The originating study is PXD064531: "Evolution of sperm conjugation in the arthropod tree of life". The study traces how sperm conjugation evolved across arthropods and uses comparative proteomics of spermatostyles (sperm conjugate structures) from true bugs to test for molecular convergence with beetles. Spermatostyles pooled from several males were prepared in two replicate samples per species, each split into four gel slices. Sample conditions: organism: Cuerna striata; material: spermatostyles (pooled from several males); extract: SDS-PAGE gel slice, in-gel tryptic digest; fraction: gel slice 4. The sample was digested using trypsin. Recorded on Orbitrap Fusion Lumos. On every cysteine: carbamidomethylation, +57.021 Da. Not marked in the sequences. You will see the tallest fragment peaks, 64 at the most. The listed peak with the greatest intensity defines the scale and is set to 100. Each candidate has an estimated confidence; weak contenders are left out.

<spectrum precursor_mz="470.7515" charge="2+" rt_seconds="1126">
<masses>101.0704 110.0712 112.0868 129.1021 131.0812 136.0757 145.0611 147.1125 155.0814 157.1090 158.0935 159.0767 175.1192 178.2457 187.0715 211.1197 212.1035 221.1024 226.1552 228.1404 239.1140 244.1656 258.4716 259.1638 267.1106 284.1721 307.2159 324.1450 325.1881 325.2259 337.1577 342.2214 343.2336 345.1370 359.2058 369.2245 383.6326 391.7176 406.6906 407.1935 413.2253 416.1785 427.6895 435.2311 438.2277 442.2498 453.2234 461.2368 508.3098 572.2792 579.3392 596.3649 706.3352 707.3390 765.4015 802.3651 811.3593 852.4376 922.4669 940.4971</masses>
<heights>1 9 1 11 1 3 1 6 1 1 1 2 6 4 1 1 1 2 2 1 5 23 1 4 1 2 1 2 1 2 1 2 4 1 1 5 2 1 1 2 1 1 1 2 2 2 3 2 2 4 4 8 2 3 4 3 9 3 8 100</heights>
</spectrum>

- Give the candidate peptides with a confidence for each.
  ASGEARPPR, probability 99%

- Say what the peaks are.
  {"940.4971": "parent", "596.3649": "y5", "175.1192": "y1", "369.2245": "y3", "765.4015": "y7-NH3", "579.3392": "y5-NH3", "572.2792": "b6", "852.4376": "y8-NH3", "435.2311": "y8^2+", "159.0767": "b2", "391.7176": "y7^2+", "157.1090": "y1-H2O", "416.1785": "b5", "131.0812": "a2", "345.1370": "b4", "112.0868": "imm R-NH3", "158.0935": "y1-NH3"}

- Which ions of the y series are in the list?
  y1, y3, y5, y7 and y8.

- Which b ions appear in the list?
  b2, b4, b5 and b6.